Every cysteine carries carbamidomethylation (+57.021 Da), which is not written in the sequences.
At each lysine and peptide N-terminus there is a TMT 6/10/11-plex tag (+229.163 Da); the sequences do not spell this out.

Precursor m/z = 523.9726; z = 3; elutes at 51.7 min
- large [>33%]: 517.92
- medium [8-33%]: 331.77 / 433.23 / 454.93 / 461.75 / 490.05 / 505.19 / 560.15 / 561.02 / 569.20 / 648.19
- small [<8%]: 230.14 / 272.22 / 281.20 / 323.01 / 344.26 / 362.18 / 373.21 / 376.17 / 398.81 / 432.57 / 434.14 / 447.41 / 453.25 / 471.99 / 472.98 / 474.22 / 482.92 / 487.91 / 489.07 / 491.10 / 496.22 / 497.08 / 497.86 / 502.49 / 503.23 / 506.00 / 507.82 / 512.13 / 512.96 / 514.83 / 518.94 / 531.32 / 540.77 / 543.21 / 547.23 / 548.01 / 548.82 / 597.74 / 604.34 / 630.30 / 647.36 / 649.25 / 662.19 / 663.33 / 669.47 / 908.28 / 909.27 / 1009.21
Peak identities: 281.20 = y3 2+, 331.77 = y4 2+, 373.21 = b5 2+, 376.17 = y1, 433.23 = y2, 434.14 = y2 M+1, 454.93 = b6 2+, 461.75 = y6 2+, 496.22 = b7-H2O 2+, 505.19 = b7 2+, 517.92 = prec-H2O 3+, 560.15 = b8-H2O 2+, 561.02 = y3, 569.20 = b8 2+, 597.74 = b9 2+, 648.19 = b4, 649.25 = b4 M+1, 908.28 = b6, 909.27 = b6 M+1, 1009.21 = b7
Best candidate: GVYVPYTQGK
Assignment confidence: almost certain
Modified residues: only the fixed ones; Molecular formula: C68[13C]8H118N14[15N]2O19; Share of listed intensity explained: 76%; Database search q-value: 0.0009; Protein match: Beta-secretase 1 (Bace1, P56818); Protein positions: 127-136; Organism: Mus musculus; Precursor neutral mass: 1568.896 Da

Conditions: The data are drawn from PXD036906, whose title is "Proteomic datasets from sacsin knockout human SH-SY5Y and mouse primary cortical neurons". Taxon: Mus musculus. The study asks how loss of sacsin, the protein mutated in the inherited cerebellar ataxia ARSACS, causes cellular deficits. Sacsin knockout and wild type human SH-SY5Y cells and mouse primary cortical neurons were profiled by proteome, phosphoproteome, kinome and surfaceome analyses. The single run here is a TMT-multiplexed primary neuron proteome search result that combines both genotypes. The sample was digested using trypsin. Peptide fragmentation: CID. Fragment m/z values are accurate only to about 0.5.